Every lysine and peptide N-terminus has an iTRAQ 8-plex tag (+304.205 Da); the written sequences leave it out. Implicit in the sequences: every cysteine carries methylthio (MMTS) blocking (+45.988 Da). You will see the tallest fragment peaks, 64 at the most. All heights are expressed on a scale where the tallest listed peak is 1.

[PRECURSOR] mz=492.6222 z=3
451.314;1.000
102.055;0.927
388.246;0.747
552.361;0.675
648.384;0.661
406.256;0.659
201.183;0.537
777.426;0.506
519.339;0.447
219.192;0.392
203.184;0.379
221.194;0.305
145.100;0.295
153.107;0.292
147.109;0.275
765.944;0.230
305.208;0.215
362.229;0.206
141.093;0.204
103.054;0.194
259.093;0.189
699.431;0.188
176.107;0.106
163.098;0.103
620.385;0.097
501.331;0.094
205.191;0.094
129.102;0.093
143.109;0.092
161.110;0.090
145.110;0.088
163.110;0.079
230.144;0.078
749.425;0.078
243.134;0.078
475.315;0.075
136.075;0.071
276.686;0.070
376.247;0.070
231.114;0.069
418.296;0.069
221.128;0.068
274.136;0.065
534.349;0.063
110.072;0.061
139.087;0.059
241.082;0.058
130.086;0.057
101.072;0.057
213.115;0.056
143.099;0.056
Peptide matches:
#1 TLEEFTK: secure, 99%
Modified residues: only the fixed ones
Error: -3.0 ppm
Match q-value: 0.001
Taxon: Trichinella pseudospiralis
Residues whose order the peaks leave open: none
Fragment ions:
m/z 102.06: immonium E
m/z 276.69: y2++
m/z 305.21: whole tag
m/z 406.26: b1
m/z 451.31: y1
m/z 501.33: b2-H2O
m/z 519.34: b2
m/z 534.35: y2-H2O
m/z 552.36: y2
m/z 620.39: a3
m/z 648.38: b3
m/z 699.43: y3
m/z 749.43: a4
m/z 777.43: b4

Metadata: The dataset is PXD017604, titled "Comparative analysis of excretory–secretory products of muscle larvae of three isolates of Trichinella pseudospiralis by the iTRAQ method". Organism of origin: Trichinella pseudospiralis. Recorded for this sample: material: excretory-secretory products of muscle larvae; time: muscle larva stage; isolates mixed: USA, Australia, Russia (2 channels each). Cleavage enzyme: trypsin. What were the spectra measured on? Q Exactive.